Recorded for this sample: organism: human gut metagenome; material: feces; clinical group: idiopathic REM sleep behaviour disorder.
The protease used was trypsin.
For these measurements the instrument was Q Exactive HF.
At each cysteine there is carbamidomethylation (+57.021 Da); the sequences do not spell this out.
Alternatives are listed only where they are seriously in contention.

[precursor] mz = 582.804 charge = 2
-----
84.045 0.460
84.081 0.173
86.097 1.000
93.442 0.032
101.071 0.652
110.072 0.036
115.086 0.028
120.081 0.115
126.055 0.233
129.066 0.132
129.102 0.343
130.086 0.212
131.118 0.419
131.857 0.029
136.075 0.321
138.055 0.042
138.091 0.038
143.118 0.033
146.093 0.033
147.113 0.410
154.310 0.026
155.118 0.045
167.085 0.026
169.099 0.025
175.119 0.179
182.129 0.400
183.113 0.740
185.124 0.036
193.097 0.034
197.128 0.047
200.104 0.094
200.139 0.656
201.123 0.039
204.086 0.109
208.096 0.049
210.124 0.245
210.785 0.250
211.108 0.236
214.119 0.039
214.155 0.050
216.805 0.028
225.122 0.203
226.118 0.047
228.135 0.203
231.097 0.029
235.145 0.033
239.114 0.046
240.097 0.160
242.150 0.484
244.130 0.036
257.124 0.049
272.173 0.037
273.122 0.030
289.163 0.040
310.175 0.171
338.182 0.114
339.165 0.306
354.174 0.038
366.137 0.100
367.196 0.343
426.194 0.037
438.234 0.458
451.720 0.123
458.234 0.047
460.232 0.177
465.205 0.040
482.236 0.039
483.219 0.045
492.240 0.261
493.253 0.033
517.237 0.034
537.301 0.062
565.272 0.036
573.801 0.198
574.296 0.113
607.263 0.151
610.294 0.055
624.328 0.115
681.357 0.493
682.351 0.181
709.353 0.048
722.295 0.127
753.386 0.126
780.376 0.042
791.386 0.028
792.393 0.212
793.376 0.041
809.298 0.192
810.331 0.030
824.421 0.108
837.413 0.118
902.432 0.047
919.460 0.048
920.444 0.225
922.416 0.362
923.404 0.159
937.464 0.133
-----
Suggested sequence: QVQQGSVAGYK - very high, 99%
Theoretical neutral mass: 1163.5935 Da
Backbone bonds with an ion: 8 of 10
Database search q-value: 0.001
Order not fixed by the main ion series: Q1-V2
Peak labels: 200.139 (a2+) | 101.071 (a1+) | 681.357 (y7+) | 84.045 (imm Q-NH3) | 438.234 (y4+) | 147.113 (y1+) | 129.102 (y1-H2O+) | 367.196 (y3+) | 136.075 (imm Y) | 339.165 (b3-NH3+) | 210.124 (b2-H2O+) | 211.108 (b2-NH3+) | 920.444 (y9-NH3+) | 792.393 (y8-NH3+) | 130.086 (y1-NH3+) | 228.135 (b2+) | 573.801 (p-H2O++) | 460.232 (y9-H2O++) | 84.081 (imm K-NH3) | 310.175 (y2+) | 937.464 (y9+) | 129.066 (internal AG) | 837.413 (b9-H2O+) | 624.328 (y6+) | 338.182 (b3-H2O+) | 574.296 (p-NH3++) | 537.301 (y5+) | 610.294 (b6-H2O+) | 257.124 (internal QQ) | 709.353 (b7-H2O+) | 919.460 (y9-H2O+) | 226.118 (internal GSV-H2O) | 244.130 (internal GSV)